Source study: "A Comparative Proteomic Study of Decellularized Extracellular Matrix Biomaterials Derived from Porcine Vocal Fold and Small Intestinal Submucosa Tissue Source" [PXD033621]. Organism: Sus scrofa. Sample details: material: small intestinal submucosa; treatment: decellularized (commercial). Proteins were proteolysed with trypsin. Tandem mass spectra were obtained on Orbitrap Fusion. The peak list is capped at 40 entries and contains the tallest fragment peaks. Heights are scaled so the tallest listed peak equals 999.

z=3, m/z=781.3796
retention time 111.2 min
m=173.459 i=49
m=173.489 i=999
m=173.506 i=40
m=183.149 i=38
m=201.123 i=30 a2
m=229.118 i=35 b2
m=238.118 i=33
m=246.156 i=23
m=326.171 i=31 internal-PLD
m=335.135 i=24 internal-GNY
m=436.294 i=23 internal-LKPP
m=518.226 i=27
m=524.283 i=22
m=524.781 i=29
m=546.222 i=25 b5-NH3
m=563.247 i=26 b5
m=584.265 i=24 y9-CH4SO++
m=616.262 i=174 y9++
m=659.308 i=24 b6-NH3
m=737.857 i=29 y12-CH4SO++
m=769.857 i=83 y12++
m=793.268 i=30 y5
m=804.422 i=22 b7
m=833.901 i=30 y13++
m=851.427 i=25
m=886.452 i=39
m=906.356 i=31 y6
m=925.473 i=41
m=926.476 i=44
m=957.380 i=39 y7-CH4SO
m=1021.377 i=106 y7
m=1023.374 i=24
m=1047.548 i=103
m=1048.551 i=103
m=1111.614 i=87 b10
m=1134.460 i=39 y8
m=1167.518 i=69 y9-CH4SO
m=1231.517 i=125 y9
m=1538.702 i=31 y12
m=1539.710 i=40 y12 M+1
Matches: {"LDGNYLKPPIPLDLM[Oxidation]M[Dioxidation]C[Carboxymethyl]FR": "highly likely"}
Modifications: oxidation on M15, dioxidation on M16 and carboxymethylation on C17 | Calculated mass: 2341.1156 Da | Precursor error: +0.6 ppm | Bond coverage: 9 of 18 | Protein: Proline and arginine rich end leucine rich repeat protein (PRELP, A0A8D0N186) | Protein's organism: Sus scrofa | Observed mass: 2341.117 Da